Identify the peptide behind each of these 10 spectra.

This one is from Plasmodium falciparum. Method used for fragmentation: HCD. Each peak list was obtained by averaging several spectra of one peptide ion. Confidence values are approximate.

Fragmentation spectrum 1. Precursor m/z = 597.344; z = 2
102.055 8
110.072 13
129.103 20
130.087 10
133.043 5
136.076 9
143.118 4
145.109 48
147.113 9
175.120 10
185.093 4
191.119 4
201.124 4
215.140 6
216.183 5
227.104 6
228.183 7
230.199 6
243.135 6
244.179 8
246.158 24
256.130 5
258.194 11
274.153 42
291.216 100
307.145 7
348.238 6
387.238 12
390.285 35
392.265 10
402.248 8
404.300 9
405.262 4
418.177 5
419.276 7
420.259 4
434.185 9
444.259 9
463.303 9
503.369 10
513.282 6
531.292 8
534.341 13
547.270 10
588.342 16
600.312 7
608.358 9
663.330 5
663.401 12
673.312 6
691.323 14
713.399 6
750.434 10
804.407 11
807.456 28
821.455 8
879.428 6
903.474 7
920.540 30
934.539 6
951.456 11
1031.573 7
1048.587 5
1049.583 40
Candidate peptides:
* [iTRAQ4plex]-ELGSC[Carbamidomethyl]IVK[iTRAQ4plex] (99%)
Peaks accounted for: 291.22 (y1); 145.11 (cleaved tag); 274.15 (b1); 390.29 (y2); 920.54 (y7); 807.46 (y6); 246.16 (a1); 588.34 (parent-18^2); 691.32 (b5); 387.24 (b2); 663.40 (y4); 804.41 (b6); 503.37 (y3); 750.43 (y5); 444.26 (b3); 531.29 (b4); 102.06 (imm(E)); 903.47 (b7); 513.28 (b4-18); 673.31 (b5-18); 418.18 (internal LGSC[Carbamidomethyl]); 133.04 (imm(C(cam))); 663.33 (a5)

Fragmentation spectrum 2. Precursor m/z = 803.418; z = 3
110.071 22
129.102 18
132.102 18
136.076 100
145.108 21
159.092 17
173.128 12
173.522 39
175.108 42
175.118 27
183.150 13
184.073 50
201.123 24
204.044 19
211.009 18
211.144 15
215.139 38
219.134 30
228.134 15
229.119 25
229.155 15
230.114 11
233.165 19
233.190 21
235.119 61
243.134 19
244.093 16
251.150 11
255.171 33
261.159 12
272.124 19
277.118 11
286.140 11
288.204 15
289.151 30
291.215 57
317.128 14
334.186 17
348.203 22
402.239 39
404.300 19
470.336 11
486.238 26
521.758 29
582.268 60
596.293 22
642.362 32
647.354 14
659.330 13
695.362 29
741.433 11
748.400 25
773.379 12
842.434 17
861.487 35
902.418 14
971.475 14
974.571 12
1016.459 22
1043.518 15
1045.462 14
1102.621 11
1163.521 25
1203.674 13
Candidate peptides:
* [iTRAQ4plex]-GHAADVFEAYTQLLTEMVLR (99%)
Peaks accounted for: 136.08 (imm(Y)); 861.49 (y7); 695.36 (b6); 521.76 (b9^2); 175.12 (y1); 486.24 (b8^2); 748.40 (y6); 110.07 (imm(H)); 596.29 (b5); 145.11 (cleaved tag); 842.43 (b7); 288.20 (y2); 971.48 (b8); 647.35 (y5); 1203.67 (y10); 974.57 (y8); 286.14 (internal ADV); 251.15 (y4-17^2); 1102.62 (y9)

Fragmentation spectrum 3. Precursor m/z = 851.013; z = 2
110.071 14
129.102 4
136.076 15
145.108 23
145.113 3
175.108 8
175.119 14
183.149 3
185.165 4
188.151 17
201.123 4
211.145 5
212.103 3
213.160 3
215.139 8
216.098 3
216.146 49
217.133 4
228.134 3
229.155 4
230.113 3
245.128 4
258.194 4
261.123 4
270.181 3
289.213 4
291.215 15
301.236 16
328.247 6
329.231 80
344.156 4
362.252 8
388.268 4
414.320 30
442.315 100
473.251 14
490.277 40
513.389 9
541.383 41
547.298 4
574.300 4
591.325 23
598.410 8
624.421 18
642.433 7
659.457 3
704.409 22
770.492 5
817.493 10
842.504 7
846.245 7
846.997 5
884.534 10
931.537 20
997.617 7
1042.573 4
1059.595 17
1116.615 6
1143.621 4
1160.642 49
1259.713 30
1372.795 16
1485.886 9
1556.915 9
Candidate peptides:
* [iTRAQ4plex]-AILVTQNILTPFAR (99%)
Peaks accounted for: 442.32 (b3); 329.23 (b2); 216.15 (b1); 1160.64 (y10); 541.38 (b4); 490.28 (y4); 414.32 (a3); 1259.71 (y11); 591.33 (y5); 145.11 (cleaved tag); 704.41 (y6); 931.54 (y8); 624.42 (b5-18); 188.15 (a1); 1059.60 (y9); 301.24 (a2); 1372.80 (y12); 175.12 (y1); 473.25 (y4-17); 884.53 (b7); 817.49 (y7); 513.39 (a4); 1485.89 (y13); 215.14 (internal LT); 842.50 (parent-17^2); 997.62 (b8); 642.43 (b5); 770.49 (b6); 574.30 (y5-17); 245.13 (internal PF); 1042.57 (y9-17); 201.12 (internal VT); 185.17 (internal LV-28); 344.16 (internal TQN); 1143.62 (y10-17); 217.13 (internal PF-28); 212.10 (internal TQ-18); 228.13 (internal NI); 230.11 (internal TQ); 213.16 (internal LV)

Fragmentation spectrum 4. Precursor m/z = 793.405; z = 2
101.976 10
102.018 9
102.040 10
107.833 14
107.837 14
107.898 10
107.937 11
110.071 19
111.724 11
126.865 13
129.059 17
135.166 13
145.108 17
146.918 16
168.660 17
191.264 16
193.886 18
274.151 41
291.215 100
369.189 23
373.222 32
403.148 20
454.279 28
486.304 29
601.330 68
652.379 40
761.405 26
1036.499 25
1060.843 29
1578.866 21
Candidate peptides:
* [iTRAQ4plex]-EVLDEGM[Oxidation]PTYK[iTRAQ4plex] (99%)
Peaks accounted for: 291.22 (y1); 601.33 (b4); 274.15 (b1); 652.38 (y4); 373.22 (b2); 486.30 (b3); 454.28 (y2); 761.41 (parent-64^2); 1036.50 (y8-64); 145.11 (cleaved tag)

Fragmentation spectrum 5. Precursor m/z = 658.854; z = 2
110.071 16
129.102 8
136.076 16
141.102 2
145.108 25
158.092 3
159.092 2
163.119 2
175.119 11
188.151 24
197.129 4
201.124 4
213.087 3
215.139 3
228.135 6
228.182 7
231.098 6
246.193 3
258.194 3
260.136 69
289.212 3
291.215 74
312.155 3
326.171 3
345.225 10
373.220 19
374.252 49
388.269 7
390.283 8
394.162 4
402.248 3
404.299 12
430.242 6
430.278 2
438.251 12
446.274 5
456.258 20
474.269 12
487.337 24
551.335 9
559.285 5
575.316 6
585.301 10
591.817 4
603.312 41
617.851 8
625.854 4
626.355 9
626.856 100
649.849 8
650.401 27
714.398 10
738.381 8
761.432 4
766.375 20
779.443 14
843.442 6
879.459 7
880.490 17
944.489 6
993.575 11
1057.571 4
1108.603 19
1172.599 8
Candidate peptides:
* [iTRAQ4plex]-DLTEYLM[Oxidation]K[iTRAQ4plex] (99%)
Peaks accounted for: 626.86 (parent-64^2); 291.22 (y1); 260.14 (b1); 374.25 (y2-64); 603.31 (b4); 650.40 (y4-64); 145.11 (cleaved tag); 487.34 (y3-64); 456.26 (b3-18); 766.38 (b5); 373.22 (b2); 880.49 (y6-64); 136.08 (imm(Y)); 779.44 (y5-64); 474.27 (b3); 438.25 (y2); 993.58 (y7-64); 585.30 (b4-18); 714.40 (y4); 345.23 (a2); 551.34 (y3); 738.38 (a5); 649.85 (parent-18^2); 879.46 (b6); 944.49 (y6); 231.10 (internal TE); 575.32 (a4); 843.44 (y5); 446.27 (a3); 394.16 (internal TEY); 197.13 (internal LT-18); 1057.57 (y7); 215.14 (internal LT); 213.09 (internal TE-18)

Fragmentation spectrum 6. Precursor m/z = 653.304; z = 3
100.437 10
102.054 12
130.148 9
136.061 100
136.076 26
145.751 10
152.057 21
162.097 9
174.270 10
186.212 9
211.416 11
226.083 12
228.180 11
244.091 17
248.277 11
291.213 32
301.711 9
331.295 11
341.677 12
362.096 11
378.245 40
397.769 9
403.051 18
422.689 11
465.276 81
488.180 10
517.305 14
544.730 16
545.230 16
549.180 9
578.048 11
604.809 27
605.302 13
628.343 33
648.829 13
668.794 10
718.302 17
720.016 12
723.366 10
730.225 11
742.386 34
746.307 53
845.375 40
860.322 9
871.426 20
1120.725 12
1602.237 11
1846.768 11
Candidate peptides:
* [iTRAQ4plex]-ENNENVNEENYSSK[iTRAQ4plex] (90%)
Peaks accounted for: 465.28 (y3); 378.25 (y2); 742.39 (y5); 628.34 (y4); 291.21 (y1); 136.08 (imm(Y)); 871.43 (y6); 102.05 (imm(E))

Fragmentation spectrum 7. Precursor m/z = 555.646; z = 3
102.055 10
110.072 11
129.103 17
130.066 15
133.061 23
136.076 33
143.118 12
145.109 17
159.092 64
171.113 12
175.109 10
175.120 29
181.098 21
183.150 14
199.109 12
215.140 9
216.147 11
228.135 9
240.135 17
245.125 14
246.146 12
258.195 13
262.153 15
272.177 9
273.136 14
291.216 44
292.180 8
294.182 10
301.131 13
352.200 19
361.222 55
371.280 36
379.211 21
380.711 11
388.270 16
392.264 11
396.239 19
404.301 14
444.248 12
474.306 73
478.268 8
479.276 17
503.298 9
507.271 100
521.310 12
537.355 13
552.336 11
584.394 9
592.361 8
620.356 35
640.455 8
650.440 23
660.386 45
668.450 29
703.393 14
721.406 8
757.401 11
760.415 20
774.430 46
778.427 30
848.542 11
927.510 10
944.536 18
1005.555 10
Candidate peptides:
* [iTRAQ4plex]-AYQLTGLNWIVSR (99%)
Peaks accounted for: 507.27 (b3); 474.31 (y4); 159.09 (imm(W)); 361.22 (y3); 774.43 (y6); 660.39 (y5); 620.36 (b4); 136.08 (imm(Y)); 778.43 (b6); 175.12 (y1); 379.21 (b2); 760.42 (b6-18); 944.54 (y8); 479.28 (a3); 145.11 (cleaved tag); 262.15 (y2); 703.39 (b5-18); 245.13 (y2-17); 273.14 (internal NW-28); 301.13 (internal NW); 143.12 (internal GL-28); 171.11 (internal GL); 757.40 (y6-17); 216.15 (b1); 1005.56 (b8); 927.51 (y8-17); 228.14 (internal LN); 215.14 (internal LT); 592.36 (a4); 721.41 (b5)

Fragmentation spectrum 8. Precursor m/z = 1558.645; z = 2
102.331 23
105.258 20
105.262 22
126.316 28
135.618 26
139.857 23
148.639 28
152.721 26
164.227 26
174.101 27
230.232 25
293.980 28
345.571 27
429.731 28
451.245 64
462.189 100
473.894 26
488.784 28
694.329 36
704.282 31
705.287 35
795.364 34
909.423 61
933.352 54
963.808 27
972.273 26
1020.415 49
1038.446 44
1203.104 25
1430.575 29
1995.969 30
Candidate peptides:
* [iTRAQ4plex]-DSDENNNSSSNNNGEENIENTNEC[Carbamidomethyl]K[iTRAQ4plex] (90%)
Peaks accounted for: 462.19 (b3); 451.25 (y2); 909.42 (y6); 933.35 (b7); 1020.42 (b8); 1038.45 (y7); 694.33 (y4); 705.29 (b5); 795.36 (y5)

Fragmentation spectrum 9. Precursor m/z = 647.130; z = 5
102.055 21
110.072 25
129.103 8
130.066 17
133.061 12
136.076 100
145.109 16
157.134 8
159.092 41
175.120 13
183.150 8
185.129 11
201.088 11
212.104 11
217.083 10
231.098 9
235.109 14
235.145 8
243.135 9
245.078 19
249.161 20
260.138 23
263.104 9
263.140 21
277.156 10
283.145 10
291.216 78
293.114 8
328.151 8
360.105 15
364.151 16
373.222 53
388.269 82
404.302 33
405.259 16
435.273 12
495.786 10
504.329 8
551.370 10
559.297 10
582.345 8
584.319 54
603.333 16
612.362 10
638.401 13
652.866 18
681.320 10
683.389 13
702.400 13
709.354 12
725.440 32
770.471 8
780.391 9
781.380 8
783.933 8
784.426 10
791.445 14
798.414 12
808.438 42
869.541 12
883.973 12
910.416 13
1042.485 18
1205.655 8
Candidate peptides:
* [iTRAQ4plex]-DIPNVDEDFYLAEYVVTNHQLSHPK[iTRAQ4plex] (99%)
Peaks accounted for: 136.08 (imm(Y)); 388.27 (y2); 291.22 (y1); 584.32 (b4); 373.22 (b2); 725.44 (y5); 110.07 (imm(H)); 260.14 (b1); 102.06 (imm(E)); 263.14 (internal YV); 249.16 (internal YL-28); 245.08 (internal DE); 652.87 (y10^2); 1042.49 (b8); 145.11 (cleaved tag); 603.33 (y9^2); 364.15 (internal AEY); 360.11 (internal DED); 235.11 (internal DF-28); 702.40 (y11^2); 683.39 (b5); 883.97 (y14^2); 798.41 (b6); 201.09 (internal AE); 212.10 (internal PN); 185.13 (internal LA); 217.08 (internal DE-28); 612.36 (y4); 784.43 (y12^2 M+1); 495.79 (y7^2); 277.16 (internal YL); 263.10 (internal DF); 235.15 (internal YV-28); 1205.66 (y9); 783.93 (y12^2); 157.13 (internal LA-28); 293.11 (internal EY)

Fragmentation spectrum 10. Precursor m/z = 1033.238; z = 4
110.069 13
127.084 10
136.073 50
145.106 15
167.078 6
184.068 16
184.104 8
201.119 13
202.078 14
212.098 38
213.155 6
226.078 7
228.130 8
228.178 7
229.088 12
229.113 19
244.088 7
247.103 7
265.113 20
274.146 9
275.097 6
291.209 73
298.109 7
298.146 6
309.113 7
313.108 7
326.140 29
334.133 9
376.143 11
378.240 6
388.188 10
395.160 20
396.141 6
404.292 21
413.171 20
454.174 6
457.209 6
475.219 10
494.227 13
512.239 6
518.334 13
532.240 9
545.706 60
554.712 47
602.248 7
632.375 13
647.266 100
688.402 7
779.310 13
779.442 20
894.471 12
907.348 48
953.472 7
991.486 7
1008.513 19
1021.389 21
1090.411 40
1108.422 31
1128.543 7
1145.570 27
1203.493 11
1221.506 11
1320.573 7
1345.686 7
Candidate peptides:
* [iTRAQ4plex]-ENSGDMENSLVEYTPNNSVFGEVQSIHNDFNNIK[iTRAQ4plex] (99%)
Peaks accounted for: 647.27 (b5); 291.21 (y1); 136.07 (imm(Y)); 907.35 (b7); 1090.41 (b9-18); 212.10 (internal PN); 1108.42 (b9); 326.14 (internal PNN); 1145.57 (y8); 404.29 (y2); 1021.39 (b8); 779.44 (y5); 265.11 (internal YT); 413.17 (internal PNNS); 229.11 (internal VE); 1008.51 (y7); 184.07 (internal NS-18); 145.11 (cleaved tag); 202.08 (internal NS); 201.12 (internal SL); 518.33 (y3); 110.07 (imm(H)); 632.38 (y4); 894.47 (y6); 229.09 (internal NN); 1203.49 (b10-18); 1221.51 (b10); 388.19 (b2); 475.22 (b3); 274.15 (b1); 334.13 (internal FGE); 532.24 (b4); 228.13 (internal VQ); 184.10 (internal PN-28); 247.10 (internal YT-18); 1345.69 (y10); 244.09 (internal EN); 226.08 (internal EN-18); 1128.54 (y8-17); 991.49 (y7-17); 1320.57 (b11); 953.47 (y15^2); 512.24 (internal PNNSV); 457.21 (b3-18); 213.16 (internal LV)